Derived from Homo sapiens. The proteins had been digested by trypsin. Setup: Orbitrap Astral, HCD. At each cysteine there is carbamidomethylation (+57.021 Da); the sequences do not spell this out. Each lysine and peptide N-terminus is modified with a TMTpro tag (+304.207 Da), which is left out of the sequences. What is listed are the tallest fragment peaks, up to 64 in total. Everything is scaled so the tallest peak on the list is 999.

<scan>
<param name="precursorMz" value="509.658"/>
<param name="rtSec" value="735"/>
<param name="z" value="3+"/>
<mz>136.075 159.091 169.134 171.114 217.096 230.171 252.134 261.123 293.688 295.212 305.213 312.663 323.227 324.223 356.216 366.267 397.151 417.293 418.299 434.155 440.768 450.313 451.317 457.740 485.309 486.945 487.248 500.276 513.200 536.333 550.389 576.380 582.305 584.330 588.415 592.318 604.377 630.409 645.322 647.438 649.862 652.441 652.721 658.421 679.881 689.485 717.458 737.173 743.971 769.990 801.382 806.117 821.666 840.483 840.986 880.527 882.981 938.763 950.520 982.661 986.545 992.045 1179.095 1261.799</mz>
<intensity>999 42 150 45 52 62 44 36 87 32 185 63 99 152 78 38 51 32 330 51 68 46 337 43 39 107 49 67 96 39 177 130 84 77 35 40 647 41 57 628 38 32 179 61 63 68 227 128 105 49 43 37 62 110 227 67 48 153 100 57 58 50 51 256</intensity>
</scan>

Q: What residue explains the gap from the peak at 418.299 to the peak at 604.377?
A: The spacing comes out at 186.078. That corresponds to tryptophan (W), residue mass 186.079.

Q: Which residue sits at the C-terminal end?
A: The residue is lysine (K).

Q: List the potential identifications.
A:
1. LWIYPVK 0.99

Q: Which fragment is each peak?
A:
m/z 451.32: y1
m/z 550.39: y2
m/z 647.44: y3
m/z 324.22: y3++
m/z 418.30: b1
m/z 604.38: b2
m/z 717.46: b3
m/z 880.53: b4
m/z 630.41: y3-NH3
m/z 576.38: a2
m/z 261.12: internal-YP
m/z 136.08: imm(Y)
m/z 159.09: imm(W)
m/z 305.21: whole tag

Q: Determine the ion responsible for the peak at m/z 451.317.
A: m/z 451.317 is identified as y1, representing the last residue (K), charge 1+.

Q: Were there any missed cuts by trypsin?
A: It has none.